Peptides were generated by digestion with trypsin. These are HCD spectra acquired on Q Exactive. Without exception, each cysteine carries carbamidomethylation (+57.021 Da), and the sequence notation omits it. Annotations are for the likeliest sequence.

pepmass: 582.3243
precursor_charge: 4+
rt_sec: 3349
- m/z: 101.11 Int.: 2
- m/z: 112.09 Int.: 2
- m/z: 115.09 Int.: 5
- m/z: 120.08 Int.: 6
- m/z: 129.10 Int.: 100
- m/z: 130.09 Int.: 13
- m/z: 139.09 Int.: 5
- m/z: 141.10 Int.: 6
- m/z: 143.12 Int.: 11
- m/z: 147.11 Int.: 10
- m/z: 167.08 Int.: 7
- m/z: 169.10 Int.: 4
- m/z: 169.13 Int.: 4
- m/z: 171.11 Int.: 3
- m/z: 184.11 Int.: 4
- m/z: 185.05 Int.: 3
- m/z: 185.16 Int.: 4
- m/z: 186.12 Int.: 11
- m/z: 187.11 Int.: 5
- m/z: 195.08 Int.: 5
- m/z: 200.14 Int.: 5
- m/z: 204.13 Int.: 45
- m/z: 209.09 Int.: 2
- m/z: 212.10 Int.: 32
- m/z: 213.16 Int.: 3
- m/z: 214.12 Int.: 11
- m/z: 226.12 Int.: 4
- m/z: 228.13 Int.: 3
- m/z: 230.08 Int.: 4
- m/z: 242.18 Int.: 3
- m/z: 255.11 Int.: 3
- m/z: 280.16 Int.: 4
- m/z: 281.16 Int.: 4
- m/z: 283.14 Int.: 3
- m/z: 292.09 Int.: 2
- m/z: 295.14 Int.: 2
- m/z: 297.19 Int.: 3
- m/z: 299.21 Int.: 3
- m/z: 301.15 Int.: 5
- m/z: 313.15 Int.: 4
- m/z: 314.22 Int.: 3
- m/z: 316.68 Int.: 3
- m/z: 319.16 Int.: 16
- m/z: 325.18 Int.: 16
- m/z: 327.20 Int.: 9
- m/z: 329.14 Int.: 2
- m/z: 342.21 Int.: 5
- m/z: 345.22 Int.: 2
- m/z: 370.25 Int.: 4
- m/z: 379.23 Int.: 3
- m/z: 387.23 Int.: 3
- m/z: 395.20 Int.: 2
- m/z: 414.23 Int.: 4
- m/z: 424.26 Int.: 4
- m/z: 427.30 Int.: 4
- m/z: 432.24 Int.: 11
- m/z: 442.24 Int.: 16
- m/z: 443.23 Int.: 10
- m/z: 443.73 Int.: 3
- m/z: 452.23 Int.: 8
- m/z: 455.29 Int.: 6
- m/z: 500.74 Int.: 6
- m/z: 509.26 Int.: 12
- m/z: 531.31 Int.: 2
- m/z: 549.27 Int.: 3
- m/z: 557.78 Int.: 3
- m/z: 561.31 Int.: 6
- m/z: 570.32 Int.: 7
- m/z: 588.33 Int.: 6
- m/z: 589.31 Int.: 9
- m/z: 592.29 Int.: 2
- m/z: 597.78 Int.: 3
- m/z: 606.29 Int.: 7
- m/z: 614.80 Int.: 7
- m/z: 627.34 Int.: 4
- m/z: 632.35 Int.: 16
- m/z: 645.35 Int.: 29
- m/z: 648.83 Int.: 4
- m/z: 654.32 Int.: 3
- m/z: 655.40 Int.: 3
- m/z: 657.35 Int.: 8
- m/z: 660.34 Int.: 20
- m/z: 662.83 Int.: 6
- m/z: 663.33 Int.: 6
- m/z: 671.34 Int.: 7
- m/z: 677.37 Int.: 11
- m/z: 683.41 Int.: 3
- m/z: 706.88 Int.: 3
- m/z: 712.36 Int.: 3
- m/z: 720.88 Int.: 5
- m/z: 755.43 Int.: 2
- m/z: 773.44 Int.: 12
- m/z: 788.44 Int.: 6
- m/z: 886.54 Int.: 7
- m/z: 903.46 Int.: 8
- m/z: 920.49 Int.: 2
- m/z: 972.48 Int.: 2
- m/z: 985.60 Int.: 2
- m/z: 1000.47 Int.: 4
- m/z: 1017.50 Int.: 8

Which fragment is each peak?
  147.11 y1
  204.13 y2
  319.16 y3
  432.24 y4
  531.31 y5
  588.33 y6
  645.35 y7
  773.44 y8
  387.23 y8 2+
  985.60 y10
  171.11 b2
  442.24 b4
  589.31 b5
  660.34 b6
  788.44 b7
  903.46 b8
  452.23 b8 2+
  1017.50 b9
  509.26 b9 2+
  557.78 b10 2+
  614.80 b11 2+
  671.34 b12 2+
  720.88 b13 2+
  561.31 b15 3+
  632.35 b18 3+
  129.10 y1-H2O
  130.09 y1-NH3
  186.12 y2-H2O
  187.11 y2-NH3
  301.15 y3-H2O
  414.23 y4-H2O
  570.32 y6-H2O
  627.34 y7-H2O
  755.43 y8-H2O
  443.23 b8-H2O 2+
  1000.47 b9-NH3
  500.74 b9-NH3 2+
  549.27 b10-NH3 2+
  606.29 b11-NH3 2+
  662.83 b12-NH3 2+
  712.36 b13-NH3 2+
  143.12 a2
  184.11 internal-NP-CO
  185.16 internal-LV-CO
  200.14 internal-AK
  212.10 internal-NP
  213.16 internal-LV
  214.12 internal-GGV
  228.13 internal-NL
  230.08 internal-DN
  242.18 internal-IK
  299.21 internal-IKG
  325.18 internal-PNL
  342.21 internal-KGGV
  101.11 imm(K)
  112.09 imm(R-NH3)
  120.08 imm(F)
  663.33 b12-NH3 2+ isotope

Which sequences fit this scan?
GLRDFAKDNPNLVIKGGVLDGK
Estimated probability: 99%
Competing matches: none